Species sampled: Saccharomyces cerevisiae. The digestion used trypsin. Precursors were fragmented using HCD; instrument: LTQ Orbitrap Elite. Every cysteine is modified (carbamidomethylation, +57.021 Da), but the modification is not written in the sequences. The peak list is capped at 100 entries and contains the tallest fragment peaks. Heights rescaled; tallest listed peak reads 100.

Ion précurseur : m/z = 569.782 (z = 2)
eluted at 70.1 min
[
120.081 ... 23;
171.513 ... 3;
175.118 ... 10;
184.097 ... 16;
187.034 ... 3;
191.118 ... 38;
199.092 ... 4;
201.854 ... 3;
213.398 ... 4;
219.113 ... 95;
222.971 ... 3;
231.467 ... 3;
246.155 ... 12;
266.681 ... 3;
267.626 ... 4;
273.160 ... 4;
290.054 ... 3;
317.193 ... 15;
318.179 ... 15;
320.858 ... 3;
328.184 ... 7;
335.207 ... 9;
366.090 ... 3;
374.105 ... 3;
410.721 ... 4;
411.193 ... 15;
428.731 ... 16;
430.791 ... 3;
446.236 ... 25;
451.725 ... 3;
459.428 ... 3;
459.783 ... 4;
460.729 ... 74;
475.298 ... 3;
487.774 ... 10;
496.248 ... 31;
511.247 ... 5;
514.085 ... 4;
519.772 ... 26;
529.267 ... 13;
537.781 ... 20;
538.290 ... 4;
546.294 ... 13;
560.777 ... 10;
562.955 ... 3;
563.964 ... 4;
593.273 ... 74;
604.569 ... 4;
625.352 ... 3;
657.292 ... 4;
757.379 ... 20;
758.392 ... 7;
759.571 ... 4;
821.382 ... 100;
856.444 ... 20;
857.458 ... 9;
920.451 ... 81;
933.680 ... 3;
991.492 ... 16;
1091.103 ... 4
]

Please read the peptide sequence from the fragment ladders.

The neutral mass is 1137.549 Da for the 2+ precursor at m/z 569.782.

Stepping through the y ions from the C-terminus, beginning from water plus a proton (19.018):
y1 175.118: +156.100 = R
y2 246.155: +71.037 = A
y3 317.193: +71.038 = A
y4 446.236: +129.043 = E
y5 593.273: +147.037 = M(+15.99)
y(n) 821.382: +228.109 = a gap that could be D + L/I, or E + V, or M + P
y(n) 920.451: +99.069 = V
y(n) 991.492: +71.041 = A
Delta mass, final y ion to intact peptide (MH+): 147.06 = F

In the b series, reading runs from the N-terminus and begins at a proton (1.007):
b2 219.113: +218.106 = a gap that could be A + F
b3 318.179: +99.066 = V
b(n) 546.294: +228.115 = a gap that could be D + L/I, or E + V

From these steps alone: FAV[228.115 Da]M(ox)EAAR.

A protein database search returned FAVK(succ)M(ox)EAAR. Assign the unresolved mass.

228.115 = K(succ) (calculated 228.111)
Total: 1137.549 Da calculated, 1137.549 Da from the precursor.

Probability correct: 99%
Fragment ions:
120.081 → immonium F
175.118 → y1
191.118 → a2
219.113 → b2
246.155 → y2
317.193 → y3
318.179 → b3
328.184 → int VK(succ)
411.193 → y6^2
428.731 → y7-64^2
446.236 → y4
451.725 → y7-18^2
460.729 → y7^2
496.248 → y8^2
529.267 → b4-17
537.781 → prec-64^2
546.294 → b4
560.777 → prec-18^2
593.273 → y5
757.379 → y6-64
821.382 → y6
920.451 → y7
991.492 → y8